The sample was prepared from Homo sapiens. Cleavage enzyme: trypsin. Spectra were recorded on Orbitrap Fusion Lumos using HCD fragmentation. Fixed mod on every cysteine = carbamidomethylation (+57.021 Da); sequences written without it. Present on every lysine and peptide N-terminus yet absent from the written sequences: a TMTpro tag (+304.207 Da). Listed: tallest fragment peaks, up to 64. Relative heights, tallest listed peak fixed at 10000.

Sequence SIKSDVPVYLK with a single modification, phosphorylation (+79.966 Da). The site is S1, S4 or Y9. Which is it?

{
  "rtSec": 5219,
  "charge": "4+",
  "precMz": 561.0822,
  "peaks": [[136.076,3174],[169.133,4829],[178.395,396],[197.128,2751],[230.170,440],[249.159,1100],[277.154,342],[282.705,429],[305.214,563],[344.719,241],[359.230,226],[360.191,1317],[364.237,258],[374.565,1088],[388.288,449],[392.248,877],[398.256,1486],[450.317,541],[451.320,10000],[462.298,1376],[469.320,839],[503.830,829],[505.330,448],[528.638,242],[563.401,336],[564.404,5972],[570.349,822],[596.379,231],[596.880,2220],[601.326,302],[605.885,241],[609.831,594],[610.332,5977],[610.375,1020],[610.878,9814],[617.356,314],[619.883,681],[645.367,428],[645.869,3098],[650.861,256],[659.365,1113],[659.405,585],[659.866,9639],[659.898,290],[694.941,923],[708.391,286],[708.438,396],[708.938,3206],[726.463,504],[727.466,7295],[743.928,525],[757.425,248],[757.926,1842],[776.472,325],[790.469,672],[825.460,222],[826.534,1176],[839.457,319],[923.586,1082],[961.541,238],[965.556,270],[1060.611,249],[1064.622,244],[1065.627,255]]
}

The site is S4: SIKS[+79.9663]DVPVYLK. S4 fits b1+ at 392.248, b3++ at 469.320 and b2+ at 505.330; the alternative, S1, fails to. b5++ at 610.332, b6++ at 659.866 and y3+ at 727.466: consistent with S4, not with Y9.

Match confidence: firm
Annotation:
136.076	Imm-Y
169.133	int(VP-CO)
197.128	int(VP)
249.159	int(YL-CO)
277.154	int(YL)
282.705	y2++
305.214	tag ion
360.191	int(PVY)
364.237	y3++
392.248	b1+
451.320	y1+
462.298	y5++
469.320	b3++
503.830	b4-H3PO4++
505.330	b2+
564.404	y2+
601.326	b5-H2O++
610.332	b5++
610.878	b6-H3PO4++
617.356	y10+++
650.861	b6-H2O++
659.405	b7-H3PO4++
659.866	b6++
708.391	b7++
708.938	b8-H3PO4++
727.466	y3+
757.926	b8++
790.469	b9-H3PO4++
826.534	y4+
839.457	b9++
923.586	y5+